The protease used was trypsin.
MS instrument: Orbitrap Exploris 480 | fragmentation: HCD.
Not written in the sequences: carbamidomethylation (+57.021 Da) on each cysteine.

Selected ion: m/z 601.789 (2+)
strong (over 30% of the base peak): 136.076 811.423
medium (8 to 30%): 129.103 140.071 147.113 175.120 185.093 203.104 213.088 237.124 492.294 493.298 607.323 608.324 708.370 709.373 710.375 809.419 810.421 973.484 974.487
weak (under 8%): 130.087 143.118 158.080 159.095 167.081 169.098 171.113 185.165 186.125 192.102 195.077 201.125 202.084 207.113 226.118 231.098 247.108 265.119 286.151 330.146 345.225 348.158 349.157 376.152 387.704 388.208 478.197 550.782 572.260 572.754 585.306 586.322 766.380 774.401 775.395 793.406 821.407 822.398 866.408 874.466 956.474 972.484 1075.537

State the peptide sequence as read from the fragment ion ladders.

The precursor has m/z 601.789 and charge 2+, which gives a neutral mass of 1201.563 Da.

y-ion series, C-terminus onward, starting at 19.018 (water plus a proton):
y1 175.120: +156.102 = R
y3 345.225: +170.105 = maybe A + V, or G + L/I; order not shown
y4 492.294: +147.069 = F
y5 607.323: +115.029 = D
y6 708.370: +101.047 = T
y7 809.419: +101.049 = T
y8 972.484: +163.065 = Y
What remains between the final y ion and the whole peptide (MH+)? 230.09 = maybe E + T; order not shown

What the steps support is <gap 230.09>YTTDF<gap 170.105>R; they leave the rest open.

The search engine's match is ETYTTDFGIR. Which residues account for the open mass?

- ET: calculated 230.090, observed 230.09
- GI: calculated 170.106, observed 170.105
Total: 1201.562 Da calculated, 1201.563 Da from the precursor.

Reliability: very high
Identified fragments: y1 = 175.120; y3 = 345.225; y4 = 492.294; y5 = 607.323; y6 = 708.370; y7 = 809.419; y8 = 972.484; b2 = 231.098; b2-H2O = 213.088; b3-H2O = 376.152; a2 = 203.104; imm. Y = 136.076